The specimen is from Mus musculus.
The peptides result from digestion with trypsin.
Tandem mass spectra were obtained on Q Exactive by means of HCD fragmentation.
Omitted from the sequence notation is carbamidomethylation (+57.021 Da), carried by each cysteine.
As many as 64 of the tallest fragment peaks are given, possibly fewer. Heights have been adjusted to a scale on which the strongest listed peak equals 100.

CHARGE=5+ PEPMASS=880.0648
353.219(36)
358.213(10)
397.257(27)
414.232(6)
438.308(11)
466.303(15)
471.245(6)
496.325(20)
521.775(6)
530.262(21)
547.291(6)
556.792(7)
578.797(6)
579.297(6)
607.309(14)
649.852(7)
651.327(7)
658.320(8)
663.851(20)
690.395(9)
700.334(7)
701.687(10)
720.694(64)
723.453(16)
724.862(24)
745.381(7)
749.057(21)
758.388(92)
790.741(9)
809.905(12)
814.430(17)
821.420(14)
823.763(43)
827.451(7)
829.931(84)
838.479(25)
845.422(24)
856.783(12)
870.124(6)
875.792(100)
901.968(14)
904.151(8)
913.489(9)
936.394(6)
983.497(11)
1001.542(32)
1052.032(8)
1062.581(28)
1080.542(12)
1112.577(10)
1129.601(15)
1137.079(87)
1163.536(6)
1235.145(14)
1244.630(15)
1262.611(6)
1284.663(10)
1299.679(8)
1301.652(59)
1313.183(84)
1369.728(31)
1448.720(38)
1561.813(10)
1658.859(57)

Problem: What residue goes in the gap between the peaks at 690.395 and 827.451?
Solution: Gap of 137.056 observed, consistent with residue mass 137.059 for histidine (H).

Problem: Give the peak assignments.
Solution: 875.792 -> b25^3+, 758.388 -> b21^3+, 1137.079 -> b21^2+, 1313.183 -> b25^2+, 829.931 -> y14^2+, 720.694 -> b20^3+, 1301.652 -> y11, 1658.859 -> y14, 823.763 -> b23^3+, 1448.720 -> y12, 353.219 -> PVVG internal, 1001.542 -> y8, 1369.728 -> b26^2+, 1062.581 -> y19^2+, 397.257 -> y3, 838.479 -> y7, 724.862 -> y12^2+, 845.422 -> b16^2+, 530.262 -> PLFGD internal, 496.325 -> y4, 663.851 -> b13^2+, 814.430 -> y37^5+, 723.453 -> y6, 1129.601 -> y9, 466.303 -> PVVGI internal, 1244.630 -> y10, 1235.145 -> b23^2+, 901.968 -> b17^2+, 821.420 -> y14-17^2+, 607.309 -> b12^2+, 809.905 -> b15^2+, 856.783 -> b24^3+, 1080.542 -> b20^2+, 983.497 -> b18^2+, 358.213 -> PLF internal, 1561.813 -> y13, 1112.577 -> y9-17, 701.687 -> b19^3+, 1284.663 -> b24^2+, 913.489 -> b26^3+, 690.395 -> b6, 790.741 -> b22^3+, 658.320 -> PLFGDQ internal, 1052.032 -> b19^2+, 827.451 -> b7, 745.381 -> b14^2+, 651.327 -> y11^2+, 556.792 -> y9-17^2+, 414.232 -> b7^2+, 579.297 -> b11^2+ isotope, 578.797 -> b11^2+, 521.775 -> b10^2+

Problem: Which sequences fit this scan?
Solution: TRAFITHGGTNGIYEAIYHGIPVVGIPLFGDQYDNIVHLK (0.99)